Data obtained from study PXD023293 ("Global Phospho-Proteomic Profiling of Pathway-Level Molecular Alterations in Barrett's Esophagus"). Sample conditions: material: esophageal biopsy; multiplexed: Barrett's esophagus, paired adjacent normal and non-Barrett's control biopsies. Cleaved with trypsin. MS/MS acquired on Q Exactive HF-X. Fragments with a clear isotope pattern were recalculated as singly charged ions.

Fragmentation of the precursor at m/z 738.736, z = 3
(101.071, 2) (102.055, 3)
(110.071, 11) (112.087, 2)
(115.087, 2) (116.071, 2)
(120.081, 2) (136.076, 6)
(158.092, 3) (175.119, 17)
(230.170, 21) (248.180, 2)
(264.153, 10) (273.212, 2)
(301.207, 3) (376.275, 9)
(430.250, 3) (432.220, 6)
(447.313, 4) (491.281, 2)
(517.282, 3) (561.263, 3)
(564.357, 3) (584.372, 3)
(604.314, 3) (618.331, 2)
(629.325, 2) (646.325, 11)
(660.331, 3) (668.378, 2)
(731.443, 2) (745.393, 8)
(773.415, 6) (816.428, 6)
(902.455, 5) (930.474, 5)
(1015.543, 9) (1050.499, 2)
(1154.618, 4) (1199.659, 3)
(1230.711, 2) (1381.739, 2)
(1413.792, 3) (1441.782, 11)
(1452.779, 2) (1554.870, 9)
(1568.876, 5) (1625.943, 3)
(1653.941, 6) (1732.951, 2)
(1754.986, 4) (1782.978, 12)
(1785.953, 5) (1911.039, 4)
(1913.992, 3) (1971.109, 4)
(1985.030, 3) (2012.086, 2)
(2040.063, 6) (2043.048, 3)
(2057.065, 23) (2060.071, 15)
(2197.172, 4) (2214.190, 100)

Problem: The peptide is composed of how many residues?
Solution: It has 17 residues.

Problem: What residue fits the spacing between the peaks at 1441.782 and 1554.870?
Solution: Observed difference: 113.088. Matching residue: leucine or isoleucine (L/I). Residue mass: 113.084.

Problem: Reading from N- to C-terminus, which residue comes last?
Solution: Residue: arginine (R).

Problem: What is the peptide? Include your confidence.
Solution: {"[TMT6plex]-AESEVANLRLELVEQER": "very high"}

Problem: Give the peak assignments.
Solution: 101.071: imm Q, 102.055: imm E, 112.087: imm R-NH3, 158.092: y1-NH3, 175.119: y1, 230.170: whole tag, 273.212: a1, 301.207: b1, 430.250: b2, 432.220: y3, 517.282: b3, 561.263: y4, 618.331: a4, 646.325: b4, 660.331: y5, 745.393: b5, 773.415: y6, 816.428: b6, 902.455: y7, 930.474: b7, 1015.543: y8, 1154.618: y9-NH3, 1199.659: b9, 1381.739: y11-NH3, 1413.792: a11, 1441.782: b11, 1452.779: y12-NH3, 1554.870: b12, 1568.876: y13, 1625.943: a13, 1653.941: b13, 1754.986: a14, 1782.978: b14, 1911.039: b15, 1913.992: y16, 2214.190: p